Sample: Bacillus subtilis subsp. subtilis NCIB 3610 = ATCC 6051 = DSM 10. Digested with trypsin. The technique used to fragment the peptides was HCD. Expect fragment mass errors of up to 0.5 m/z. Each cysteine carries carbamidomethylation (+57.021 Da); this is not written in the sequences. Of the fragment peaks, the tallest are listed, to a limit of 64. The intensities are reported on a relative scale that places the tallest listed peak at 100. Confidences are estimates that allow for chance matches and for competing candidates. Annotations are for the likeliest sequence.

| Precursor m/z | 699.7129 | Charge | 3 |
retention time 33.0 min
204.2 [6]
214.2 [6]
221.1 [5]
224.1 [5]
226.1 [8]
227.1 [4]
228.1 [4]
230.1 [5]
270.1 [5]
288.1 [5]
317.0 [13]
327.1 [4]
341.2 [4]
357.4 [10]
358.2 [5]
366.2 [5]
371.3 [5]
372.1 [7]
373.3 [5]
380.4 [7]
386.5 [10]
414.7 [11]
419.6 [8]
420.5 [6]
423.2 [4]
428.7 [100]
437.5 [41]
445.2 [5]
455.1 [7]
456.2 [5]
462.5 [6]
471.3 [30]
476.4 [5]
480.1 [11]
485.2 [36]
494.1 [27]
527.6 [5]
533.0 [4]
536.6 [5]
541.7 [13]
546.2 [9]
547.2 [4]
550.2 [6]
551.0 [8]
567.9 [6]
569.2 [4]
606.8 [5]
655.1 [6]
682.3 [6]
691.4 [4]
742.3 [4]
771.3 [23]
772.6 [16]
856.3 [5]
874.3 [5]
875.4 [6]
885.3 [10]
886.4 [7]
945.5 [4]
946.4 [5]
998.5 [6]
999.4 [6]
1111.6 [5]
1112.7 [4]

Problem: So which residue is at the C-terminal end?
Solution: Lysine, symbol K.

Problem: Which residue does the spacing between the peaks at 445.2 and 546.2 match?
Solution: A gap of 101.0 fits threonine (T), residue mass 101.0.

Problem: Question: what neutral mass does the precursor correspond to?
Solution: 2096.117 Da, i.e. (m/z − 1.00728) × 3.

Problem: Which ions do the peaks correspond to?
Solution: y2 +GK (204.2), y3 +L (317.0), y4 +Q (445.2), y5 +T (546.2), y7 +PQ (771.3), y7++ (386.5), y8 +N (885.3), y9 +L (998.5), y10 +L (1111.6), b7++ (437.5), b8++ +I (494.1), b9++ +L (550.2), b10++ +L (606.8), b7-NH3 (856.3), a4 (480.1), b9-NH3++ or b9-H2O++ (541.7), y8 isotope (886.4), y10 isotope (1112.7)

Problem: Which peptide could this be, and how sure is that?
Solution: QLHENHNILLNPQTQLGK, 99%

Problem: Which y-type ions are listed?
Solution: y2, y3, y4, y5, y7, y8, y9 and y10.

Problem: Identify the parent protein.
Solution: Kanosamine-6-phosphate phosphatase (ntdB, O07565), residues 130 to 147.

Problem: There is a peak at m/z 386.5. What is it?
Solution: It is y7++ at m/z 386.5: the last 7 residues (PQTQLGK), charge 2+.